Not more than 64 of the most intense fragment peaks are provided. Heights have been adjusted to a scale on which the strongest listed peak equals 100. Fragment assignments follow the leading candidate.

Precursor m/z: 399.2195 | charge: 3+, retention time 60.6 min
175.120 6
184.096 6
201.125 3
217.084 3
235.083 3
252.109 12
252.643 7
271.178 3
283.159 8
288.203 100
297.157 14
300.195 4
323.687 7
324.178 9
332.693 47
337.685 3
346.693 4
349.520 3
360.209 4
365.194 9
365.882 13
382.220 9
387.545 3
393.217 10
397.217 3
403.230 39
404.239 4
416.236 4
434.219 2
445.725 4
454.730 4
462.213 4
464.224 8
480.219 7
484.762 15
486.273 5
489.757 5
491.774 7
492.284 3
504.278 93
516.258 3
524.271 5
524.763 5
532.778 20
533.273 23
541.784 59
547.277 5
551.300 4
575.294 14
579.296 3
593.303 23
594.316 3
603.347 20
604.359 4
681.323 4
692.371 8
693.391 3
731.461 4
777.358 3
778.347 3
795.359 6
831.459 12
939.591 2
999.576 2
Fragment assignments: y1 (175.120), y2 (288.203), y3 (403.230), y4 (504.278), y4++ (252.643), y5 (603.347), y6 (831.459), y6++ (416.236), y7++ (484.762), y8++ (541.784), b3 (365.194), b4 (593.303), b4++ (297.157), b5 (692.371), b5++ (346.693), b6++ (397.217), b7++ (454.730), y2-NH3 (271.178), y4-H2O (486.273), y8-H2O++ (532.778), y8-NH3++ (533.273), b4-H2O (575.294), b5-H2O++ (337.685), b7-H2O++ (445.725), p-H2O+++ (393.217), int(VT) (201.125), int(TD) (217.084), int(NH) (252.109), int(NHK[Succinyl]) (480.219)
Candidate peptides:
- LNHK[Succinyl]VTDLR | 0.99
Modifications: succinylation on K4
Molecular formula: C51H86N16O17
Calculated monoisotopic mass: 1194.6357 Da
Intensity explained: 72%
Backbone bonds with an ion: 8 of 8
Protein match: Malate dehydrogenase, mitochondrial (MDH1, P17505)
Position in protein: 39-47
Precursor neutral mass: 1194.637 Da

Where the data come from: The sample is from Saccharomyces cerevisiae. The sample: material: mitochondria (mitoplasts); genotype: wild type; extract: anti-succinyllysine enrichment. Enzyme used for proteolysis: trypsin. Note that the data were acquired on LTQ Orbitrap Elite with HCD fragmentation.